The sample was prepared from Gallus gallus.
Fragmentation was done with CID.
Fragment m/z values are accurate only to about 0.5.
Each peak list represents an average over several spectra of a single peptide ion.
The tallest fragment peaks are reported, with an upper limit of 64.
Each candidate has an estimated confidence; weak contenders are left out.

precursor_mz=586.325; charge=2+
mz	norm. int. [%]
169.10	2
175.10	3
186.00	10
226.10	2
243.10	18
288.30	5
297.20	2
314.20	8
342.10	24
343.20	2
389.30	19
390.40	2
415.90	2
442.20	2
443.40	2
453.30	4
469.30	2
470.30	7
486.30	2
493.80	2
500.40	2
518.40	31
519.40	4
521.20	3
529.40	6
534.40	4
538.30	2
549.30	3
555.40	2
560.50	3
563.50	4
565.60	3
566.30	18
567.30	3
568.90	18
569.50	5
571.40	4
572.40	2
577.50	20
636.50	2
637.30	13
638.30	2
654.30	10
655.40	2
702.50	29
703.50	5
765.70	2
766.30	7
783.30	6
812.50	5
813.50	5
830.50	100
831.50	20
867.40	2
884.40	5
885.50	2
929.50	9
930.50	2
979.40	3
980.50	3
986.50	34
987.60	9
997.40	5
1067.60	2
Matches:
#1 NAGVQLAETLR [almost certain]
Elemental formula: C49H86N16O17
Matched intensity: 86%
Backbone bonds with an ion: 9 of 10
Order not fixed by the main ion series: L6-A7
Assigned peaks: 830.50 [y7+] | 986.50 [y9+] | 518.40 [y4+] | 702.50 [y6+] | 342.10 [b4+] | 577.50 [parent-H2O++] | 831.50 [y7+ isotope] | 389.30 [y3+] | 566.30 [b6-NH3+] | 243.10 [b3+] | 637.30 [b7-NH3+] | 654.30 [b7+] | 186.00 [b2+] | 929.50 [y8+] | 987.60 [y9+ isotope] | 314.20 [a4+] | 766.30 [b8-NH3+] | 470.30 [b5+] | 529.40 [y10++] | 783.30 [b8+] | 703.50 [y6+ isotope] | 812.50 [y7-H2O+] | 884.40 [b9+] | 288.30 [y2+] | 997.40 [b10+] | 519.40 [y4+ isotope] | 453.30 [b5-NH3+] | 571.40 [y5-H2O+] | 567.30 [b6-NH3+ isotope] | 979.40 [b10-H2O+] | 175.10 [y1+] | 169.10 [b2-NH3+] | 930.50 [y8+ isotope] | 638.30 [b7-NH3+ isotope] | 226.10 [b3-NH3+] | 885.50 [b9+ isotope] | 867.40 [b9-NH3+] | 655.40 [b7+ isotope] | 390.40 [y3+ isotope]